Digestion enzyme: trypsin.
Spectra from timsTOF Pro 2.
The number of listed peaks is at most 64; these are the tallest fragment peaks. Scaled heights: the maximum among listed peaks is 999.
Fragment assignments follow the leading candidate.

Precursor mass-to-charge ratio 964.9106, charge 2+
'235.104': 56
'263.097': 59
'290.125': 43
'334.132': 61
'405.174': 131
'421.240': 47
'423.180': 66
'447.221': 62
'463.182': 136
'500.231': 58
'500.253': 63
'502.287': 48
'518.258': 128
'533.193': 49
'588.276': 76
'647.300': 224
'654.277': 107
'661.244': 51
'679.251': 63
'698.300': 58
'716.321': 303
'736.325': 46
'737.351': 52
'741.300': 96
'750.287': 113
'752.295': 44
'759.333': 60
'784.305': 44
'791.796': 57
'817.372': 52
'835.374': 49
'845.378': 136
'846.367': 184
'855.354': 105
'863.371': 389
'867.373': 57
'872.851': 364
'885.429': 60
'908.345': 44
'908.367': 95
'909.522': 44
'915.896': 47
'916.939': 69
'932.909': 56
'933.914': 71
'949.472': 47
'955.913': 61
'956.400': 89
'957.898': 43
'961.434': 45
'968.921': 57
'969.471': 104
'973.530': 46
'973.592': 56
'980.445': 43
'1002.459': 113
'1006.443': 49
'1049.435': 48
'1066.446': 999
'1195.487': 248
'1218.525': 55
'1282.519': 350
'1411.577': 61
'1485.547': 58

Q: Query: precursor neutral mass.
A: It comes to 1927.807 Da, via (m/z − 1.00728) × 2.

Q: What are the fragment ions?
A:
- y6, 654.277
- y7, 741.300
- y8, 855.354
- y10, 1066.446
- y11, 1195.487
- y12, 1282.519
- y13, 1411.577
- y16++, 872.851
- y17++, 908.367
- b4, 447.221
- b5, 518.258
- b6, 647.300
- b8, 863.371
- y3-H2O, 405.174
- y10-NH3, 1049.435
- y12-CH4SO, 1218.525
- b5-H2O, 500.253
- b7-H2O, 716.321
- b8-H2O, 845.378
- prec-CH4SO++, 932.909
- prec-H2O++, 955.913
- prec-NH3++, 956.400
- FDAE internal, 463.182

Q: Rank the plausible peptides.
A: IAFDAESEPNNSSGSM(+15.99)EK - 99%